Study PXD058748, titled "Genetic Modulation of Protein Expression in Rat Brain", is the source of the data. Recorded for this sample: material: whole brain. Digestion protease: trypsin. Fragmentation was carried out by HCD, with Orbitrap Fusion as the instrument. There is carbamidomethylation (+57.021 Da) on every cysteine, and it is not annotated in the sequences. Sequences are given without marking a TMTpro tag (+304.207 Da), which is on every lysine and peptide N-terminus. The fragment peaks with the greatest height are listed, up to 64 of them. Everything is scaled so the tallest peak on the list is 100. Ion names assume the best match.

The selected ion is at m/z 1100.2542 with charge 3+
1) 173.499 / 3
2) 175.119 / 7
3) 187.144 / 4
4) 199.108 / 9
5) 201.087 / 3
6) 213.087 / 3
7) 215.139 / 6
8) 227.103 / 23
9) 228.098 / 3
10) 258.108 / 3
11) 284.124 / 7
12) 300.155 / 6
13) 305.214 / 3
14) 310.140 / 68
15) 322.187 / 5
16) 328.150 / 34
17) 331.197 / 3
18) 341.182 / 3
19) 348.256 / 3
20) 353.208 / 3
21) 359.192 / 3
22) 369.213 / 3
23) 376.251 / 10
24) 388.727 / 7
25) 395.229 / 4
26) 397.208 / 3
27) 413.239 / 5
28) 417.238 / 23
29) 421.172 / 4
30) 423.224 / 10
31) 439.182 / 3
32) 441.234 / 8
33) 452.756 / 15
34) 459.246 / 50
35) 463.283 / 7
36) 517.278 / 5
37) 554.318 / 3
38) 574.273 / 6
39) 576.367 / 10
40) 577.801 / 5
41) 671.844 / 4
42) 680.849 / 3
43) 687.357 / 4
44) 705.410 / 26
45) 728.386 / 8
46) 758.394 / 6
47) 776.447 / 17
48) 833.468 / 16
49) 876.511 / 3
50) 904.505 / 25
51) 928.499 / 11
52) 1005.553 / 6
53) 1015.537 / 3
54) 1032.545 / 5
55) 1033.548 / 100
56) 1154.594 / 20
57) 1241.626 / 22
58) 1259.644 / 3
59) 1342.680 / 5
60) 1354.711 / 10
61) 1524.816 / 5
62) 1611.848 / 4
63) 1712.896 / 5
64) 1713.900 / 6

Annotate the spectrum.
175.12 -> y1 | 322.19 -> y2 | 459.25 -> y3 | 574.27 -> y4 | 687.36 -> y5 | 758.39 -> y6 | 928.50 -> y8 | 1154.59 -> y10 | 577.80 -> y10 2+ | 1241.63 -> y11 | 1354.71 -> y12 | 1524.82 -> y14 | 1611.85 -> y15 | 1712.90 -> y16 | 376.25 -> b1 | 463.28 -> b2 | 576.37 -> b3 | 705.41 -> b4 | 776.45 -> b5 | 833.47 -> b6 | 904.51 -> b7 | 1033.55 -> b8 | 1259.64 -> b10 | 441.23 -> y3-H2O | 1015.54 -> b8-H2O | 1342.68 -> b11-H2O | 348.26 -> a1 | 876.51 -> a7 | 1005.55 -> a8 | 187.14 -> internal TI-CO | 199.11 -> internal EP-CO | 201.09 -> internal EA | 215.14 -> internal TI | 227.10 -> internal EP | 258.11 -> internal EAG | 284.12 -> internal PEG | 300.16 -> internal EGL | 310.14 -> internal PET-H2O | 328.15 -> internal PET | 359.19 -> internal ITSG | 397.21 -> internal PEGL | 413.24 -> internal LAID | 554.32 -> internal PETII | 305.21 -> cleaved tag | 1713.90 -> y16 isotope

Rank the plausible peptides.
1) ASLEAGAEPETIITSGLISPEGLAIDHFR, very strong, 99%

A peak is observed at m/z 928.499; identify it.
The peak at m/z 928.499 belongs to y8, i.e. the last 8 residues (GLAIDHFR), charge 1+.